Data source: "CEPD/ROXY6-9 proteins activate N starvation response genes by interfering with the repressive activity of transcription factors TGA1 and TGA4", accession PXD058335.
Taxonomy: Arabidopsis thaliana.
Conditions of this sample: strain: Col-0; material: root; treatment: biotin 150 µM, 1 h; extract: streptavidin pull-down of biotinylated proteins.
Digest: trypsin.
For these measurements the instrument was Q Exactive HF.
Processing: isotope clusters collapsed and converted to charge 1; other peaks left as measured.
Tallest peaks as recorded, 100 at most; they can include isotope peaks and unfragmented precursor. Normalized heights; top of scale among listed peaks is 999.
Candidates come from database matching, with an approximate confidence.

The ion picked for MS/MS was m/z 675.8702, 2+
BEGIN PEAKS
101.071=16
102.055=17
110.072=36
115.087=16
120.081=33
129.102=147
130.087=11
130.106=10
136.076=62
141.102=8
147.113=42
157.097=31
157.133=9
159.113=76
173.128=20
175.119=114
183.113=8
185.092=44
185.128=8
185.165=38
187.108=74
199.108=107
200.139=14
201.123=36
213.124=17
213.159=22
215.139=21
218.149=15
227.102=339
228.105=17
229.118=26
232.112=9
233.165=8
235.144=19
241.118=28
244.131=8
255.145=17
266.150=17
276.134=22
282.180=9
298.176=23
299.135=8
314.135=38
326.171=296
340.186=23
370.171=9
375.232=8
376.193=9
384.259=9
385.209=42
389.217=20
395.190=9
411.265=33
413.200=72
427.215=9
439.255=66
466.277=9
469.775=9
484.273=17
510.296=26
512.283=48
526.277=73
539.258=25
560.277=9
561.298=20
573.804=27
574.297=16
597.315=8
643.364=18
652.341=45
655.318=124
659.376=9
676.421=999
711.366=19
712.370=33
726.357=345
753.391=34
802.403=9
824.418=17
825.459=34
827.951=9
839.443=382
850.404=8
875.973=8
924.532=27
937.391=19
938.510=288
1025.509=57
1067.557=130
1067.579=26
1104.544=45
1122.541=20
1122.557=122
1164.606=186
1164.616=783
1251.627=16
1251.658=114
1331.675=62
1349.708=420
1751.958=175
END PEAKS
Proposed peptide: VSPE[Methyl]VIAEHTVR
Conf.: 50%
Lower-ranked matches: something unlisted - 50%
What each peak is:
102.06 → imm E
110.07 → imm H
159.11 → a2
175.12 → y1
187.11 → b2
266.15 → b3-H2O
340.19 → internal PE[Methyl]V
375.23 → y3
427.22 → b4
512.28 → y4
526.28 → b5
573.80 → y10-H2O^2+
574.30 → y10-NH3^2+
712.37 → y6
825.46 → y7
839.44 → b8
924.53 → y8
1067.58 → y9
1164.62 → y10
1251.66 → y11